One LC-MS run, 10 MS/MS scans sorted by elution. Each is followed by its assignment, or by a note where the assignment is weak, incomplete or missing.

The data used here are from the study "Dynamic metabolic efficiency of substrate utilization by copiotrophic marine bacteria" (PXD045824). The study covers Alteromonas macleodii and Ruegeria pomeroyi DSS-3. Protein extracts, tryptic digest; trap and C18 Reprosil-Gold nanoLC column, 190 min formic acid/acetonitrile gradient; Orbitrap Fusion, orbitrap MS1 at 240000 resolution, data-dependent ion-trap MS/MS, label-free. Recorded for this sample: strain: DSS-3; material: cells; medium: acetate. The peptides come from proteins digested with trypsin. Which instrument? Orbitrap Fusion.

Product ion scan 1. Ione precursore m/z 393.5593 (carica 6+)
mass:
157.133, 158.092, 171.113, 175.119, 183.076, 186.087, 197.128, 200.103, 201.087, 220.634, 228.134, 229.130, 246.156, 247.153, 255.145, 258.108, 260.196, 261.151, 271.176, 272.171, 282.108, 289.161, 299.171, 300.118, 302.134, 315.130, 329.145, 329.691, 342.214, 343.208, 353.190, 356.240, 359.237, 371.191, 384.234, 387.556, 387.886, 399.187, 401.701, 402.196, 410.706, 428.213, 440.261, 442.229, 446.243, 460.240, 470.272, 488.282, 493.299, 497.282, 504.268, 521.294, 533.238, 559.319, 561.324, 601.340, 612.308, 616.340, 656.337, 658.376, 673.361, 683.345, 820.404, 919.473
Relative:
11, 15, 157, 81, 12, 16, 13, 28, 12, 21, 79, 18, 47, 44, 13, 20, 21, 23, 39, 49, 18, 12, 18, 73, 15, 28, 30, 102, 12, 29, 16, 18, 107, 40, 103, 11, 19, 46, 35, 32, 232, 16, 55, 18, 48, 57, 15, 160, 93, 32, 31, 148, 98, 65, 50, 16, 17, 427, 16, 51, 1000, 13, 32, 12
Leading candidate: not identified
Precursor neutral mass: 2355.312 Da
Part of the spectrum fits: LGGAEIAR (2+, m/z 393.73): b2 = 171.113 | y1 = 175.119 | b3 = 228.134 | y2 = 246.156 | b4 = 299.171 | y3 = 359.237 | b5 = 428.213 | y4 = 488.282 | y5 = 559.319 | y6 = 616.340 | y7 = 673.361

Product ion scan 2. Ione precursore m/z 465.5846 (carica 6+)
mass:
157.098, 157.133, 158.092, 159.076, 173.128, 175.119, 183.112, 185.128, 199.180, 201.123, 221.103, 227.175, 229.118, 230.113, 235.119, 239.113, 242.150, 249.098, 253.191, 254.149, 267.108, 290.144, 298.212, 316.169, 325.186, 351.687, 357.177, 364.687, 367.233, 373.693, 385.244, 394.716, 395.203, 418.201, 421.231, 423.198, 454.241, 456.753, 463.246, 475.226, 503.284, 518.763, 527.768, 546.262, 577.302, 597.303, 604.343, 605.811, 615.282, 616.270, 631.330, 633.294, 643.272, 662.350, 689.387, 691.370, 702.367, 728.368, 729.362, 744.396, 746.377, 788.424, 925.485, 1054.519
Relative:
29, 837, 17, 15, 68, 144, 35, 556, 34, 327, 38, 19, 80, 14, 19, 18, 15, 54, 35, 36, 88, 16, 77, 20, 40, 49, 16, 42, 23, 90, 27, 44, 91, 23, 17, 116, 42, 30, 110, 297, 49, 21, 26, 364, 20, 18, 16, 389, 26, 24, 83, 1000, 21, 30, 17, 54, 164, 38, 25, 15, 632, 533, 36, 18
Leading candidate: unidentified
Precursor neutral mass: 2787.464 Da

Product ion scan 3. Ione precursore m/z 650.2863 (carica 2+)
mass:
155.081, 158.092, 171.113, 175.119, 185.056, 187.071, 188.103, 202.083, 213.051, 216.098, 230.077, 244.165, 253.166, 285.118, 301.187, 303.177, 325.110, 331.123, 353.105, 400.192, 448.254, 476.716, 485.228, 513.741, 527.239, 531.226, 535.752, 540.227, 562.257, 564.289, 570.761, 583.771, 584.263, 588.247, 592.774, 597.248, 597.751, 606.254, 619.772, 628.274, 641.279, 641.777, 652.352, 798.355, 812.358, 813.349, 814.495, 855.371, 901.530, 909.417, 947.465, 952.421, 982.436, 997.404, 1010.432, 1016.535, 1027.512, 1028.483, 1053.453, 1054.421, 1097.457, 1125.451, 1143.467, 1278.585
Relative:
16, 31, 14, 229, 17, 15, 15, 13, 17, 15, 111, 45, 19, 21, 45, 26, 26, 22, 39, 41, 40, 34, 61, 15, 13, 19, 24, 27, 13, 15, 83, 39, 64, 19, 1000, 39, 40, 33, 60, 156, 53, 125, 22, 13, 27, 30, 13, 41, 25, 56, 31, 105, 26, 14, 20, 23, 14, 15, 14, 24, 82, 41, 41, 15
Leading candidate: no peptide assigned
Precursor neutral mass: 1298.558 Da

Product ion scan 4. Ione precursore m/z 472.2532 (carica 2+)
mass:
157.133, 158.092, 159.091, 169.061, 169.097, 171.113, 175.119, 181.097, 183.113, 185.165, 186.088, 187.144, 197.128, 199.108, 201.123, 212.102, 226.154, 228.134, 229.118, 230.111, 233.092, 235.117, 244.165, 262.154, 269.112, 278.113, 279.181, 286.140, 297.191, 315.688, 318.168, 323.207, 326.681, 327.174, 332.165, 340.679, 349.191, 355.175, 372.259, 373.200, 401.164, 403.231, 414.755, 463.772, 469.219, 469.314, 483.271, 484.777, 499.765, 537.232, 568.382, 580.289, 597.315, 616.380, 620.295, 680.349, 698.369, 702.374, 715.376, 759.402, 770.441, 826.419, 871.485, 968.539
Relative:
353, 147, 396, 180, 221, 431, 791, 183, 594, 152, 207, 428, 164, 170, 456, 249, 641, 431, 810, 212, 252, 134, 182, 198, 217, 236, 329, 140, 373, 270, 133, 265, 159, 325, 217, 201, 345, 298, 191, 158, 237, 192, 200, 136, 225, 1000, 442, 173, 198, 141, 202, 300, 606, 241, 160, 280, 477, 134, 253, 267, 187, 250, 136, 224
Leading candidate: KPAWNTQV
Match confidence: highly likely
Chemical formula: C43H66N12O12; Explained intensity: 30%; Precursor neutral mass: 942.492 Da
Assignments: W immonium = 159.091 | b2 = 226.154 | y2-H2O = 228.134 | y2-NH3 = 229.118 | b3-H2O = 279.181 | b3 = 297.191 | b6-H2O++ = 340.679 | internal PAW = 355.175 | internal PAWN = 469.219 | b4 = 483.271 | b5-NH3 = 580.289 | b5 = 597.315 | b6-H2O = 680.349 | b7 = 826.419

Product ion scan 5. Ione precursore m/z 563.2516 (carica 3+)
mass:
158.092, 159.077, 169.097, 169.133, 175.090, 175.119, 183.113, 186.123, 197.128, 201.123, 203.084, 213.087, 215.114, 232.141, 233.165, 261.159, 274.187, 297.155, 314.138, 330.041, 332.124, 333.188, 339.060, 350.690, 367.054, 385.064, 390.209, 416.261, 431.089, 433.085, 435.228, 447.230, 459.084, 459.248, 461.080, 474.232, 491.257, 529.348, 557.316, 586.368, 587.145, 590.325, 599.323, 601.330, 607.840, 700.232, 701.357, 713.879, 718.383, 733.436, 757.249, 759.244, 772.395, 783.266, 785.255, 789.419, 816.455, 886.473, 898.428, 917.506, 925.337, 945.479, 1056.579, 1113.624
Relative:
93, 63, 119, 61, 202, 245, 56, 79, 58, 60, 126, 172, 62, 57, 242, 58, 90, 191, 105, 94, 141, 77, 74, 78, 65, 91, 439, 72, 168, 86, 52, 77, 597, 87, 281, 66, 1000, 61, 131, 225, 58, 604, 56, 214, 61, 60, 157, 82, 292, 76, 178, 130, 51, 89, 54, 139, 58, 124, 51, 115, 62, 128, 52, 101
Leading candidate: not identified
Precursor neutral mass: 1686.733 Da

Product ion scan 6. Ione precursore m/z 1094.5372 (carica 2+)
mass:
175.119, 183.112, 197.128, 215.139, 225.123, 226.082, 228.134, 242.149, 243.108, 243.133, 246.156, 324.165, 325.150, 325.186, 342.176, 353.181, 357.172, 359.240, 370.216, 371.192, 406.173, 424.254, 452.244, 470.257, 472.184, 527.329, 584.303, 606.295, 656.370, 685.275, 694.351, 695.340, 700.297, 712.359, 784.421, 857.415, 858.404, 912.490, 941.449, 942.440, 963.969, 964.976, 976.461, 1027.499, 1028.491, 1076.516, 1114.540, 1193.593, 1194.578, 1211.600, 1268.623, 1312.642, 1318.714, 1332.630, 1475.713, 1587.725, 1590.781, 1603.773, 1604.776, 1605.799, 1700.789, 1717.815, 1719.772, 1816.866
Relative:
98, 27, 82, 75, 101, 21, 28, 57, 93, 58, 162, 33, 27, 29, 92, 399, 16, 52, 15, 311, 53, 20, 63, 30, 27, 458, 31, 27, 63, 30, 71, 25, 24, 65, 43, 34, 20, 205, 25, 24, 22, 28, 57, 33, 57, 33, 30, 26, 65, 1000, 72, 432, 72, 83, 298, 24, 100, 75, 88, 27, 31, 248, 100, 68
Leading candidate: unknown
Precursor neutral mass: 2187.060 Da
Part of the spectrum fits: EIQVNQYTPSDQQEPAIAR (2+, m/z 1094.04): y1 = 175.119 | b2 = 243.133 | y2 = 246.156 | y3 = 359.240 | b3 = 371.192 | b4 = 470.257 | y5 = 527.329 | b5 = 584.303 | y6 = 656.370 | b6 = 712.359 | y8 = 912.490 | y11 = 1211.600 | y12 = 1312.642 | y13 = 1475.713 | y14 = 1603.773 | y15 = 1717.815

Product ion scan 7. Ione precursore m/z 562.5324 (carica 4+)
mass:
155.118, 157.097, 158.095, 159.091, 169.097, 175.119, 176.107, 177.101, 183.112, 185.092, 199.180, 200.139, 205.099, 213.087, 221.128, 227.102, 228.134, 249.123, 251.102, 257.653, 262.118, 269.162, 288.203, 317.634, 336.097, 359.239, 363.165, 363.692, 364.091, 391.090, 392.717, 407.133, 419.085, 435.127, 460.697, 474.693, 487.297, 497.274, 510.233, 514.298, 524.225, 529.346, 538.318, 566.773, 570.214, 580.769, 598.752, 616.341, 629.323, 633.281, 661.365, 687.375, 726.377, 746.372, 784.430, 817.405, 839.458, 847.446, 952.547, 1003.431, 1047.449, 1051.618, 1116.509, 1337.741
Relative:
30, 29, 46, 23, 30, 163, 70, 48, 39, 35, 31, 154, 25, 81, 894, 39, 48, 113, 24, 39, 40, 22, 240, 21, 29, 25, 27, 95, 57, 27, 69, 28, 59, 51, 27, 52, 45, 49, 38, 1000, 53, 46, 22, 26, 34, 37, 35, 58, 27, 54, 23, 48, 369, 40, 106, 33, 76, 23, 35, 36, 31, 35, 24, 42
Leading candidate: none found
Precursor neutral mass: 2246.100 Da

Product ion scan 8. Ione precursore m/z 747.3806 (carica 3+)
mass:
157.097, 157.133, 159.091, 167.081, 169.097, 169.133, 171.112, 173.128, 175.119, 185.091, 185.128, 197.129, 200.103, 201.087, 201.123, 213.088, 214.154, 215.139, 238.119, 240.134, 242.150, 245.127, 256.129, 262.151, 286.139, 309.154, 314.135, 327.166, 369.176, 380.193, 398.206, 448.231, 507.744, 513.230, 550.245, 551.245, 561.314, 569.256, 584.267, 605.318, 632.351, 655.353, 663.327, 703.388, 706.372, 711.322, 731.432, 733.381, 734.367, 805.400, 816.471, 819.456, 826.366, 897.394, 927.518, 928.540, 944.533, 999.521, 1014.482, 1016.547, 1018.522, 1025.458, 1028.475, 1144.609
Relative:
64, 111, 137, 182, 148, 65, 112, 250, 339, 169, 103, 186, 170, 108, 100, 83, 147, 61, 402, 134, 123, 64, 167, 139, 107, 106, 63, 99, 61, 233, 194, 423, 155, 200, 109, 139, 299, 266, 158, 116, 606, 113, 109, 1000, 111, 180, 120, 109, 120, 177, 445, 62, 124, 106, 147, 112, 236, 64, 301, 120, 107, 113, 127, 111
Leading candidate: TAPSTPSEPASGAAAQIAAIWSR
Match confidence: highly likely
Chemical formula: C97H154N28O33; Explained intensity: 45%; Precursor neutral mass: 2239.120 Da
Assignments: W immonium = 159.091 | y1 = 175.119 | internal GAA = 200.103 | internal APS-H2O = 238.119 | a3 = 242.150 | y2-NH3 = 245.127 | internal APS = 256.129 | y2 = 262.151 | internal PST = 286.139 | internal PSE = 314.135 | y3 = 448.231 | y4 = 561.314 | internal PSEPAS = 569.256 | y5 = 632.351 | y6 = 703.388 | y7 = 816.471 | y8 = 944.533

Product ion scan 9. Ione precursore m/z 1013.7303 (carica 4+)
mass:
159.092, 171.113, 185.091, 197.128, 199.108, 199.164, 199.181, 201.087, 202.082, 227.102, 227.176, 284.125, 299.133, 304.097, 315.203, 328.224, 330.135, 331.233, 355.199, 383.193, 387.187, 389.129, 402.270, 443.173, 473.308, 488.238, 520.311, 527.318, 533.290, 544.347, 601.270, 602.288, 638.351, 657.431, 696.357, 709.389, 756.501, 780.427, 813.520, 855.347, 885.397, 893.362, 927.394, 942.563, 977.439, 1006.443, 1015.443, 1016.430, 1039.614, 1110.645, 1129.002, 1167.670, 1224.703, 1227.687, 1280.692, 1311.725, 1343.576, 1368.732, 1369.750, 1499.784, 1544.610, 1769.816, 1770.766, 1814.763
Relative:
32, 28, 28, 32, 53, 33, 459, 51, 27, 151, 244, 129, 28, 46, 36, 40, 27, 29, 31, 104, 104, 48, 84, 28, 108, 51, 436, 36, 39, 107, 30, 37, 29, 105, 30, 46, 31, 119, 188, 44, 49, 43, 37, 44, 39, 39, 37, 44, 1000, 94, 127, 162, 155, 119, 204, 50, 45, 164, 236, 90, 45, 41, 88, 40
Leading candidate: unassigned
Precursor neutral mass: 4050.892 Da

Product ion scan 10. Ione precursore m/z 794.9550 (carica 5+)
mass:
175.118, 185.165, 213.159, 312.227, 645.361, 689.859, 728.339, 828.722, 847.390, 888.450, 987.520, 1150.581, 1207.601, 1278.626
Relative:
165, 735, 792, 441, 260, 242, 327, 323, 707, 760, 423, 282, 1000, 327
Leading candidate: GDNRDAVAGSNMNEGGSYGIHYSYDLGGGASFEAGYRR
Match confidence: about even
Precursor neutral mass: 3969.739 Da
Assignments: y1 = 175.118 | b7 = 728.339 | y24+++ = 847.390
Further peaks fit a co-eluting peptide: LVVAGYVDQGGSGIVR (2+, m/z 795.44): b2 = 213.159 | b3 = 312.227 | y9 = 888.450 | y10 = 987.520 | y11 = 1150.581 | y12 = 1207.601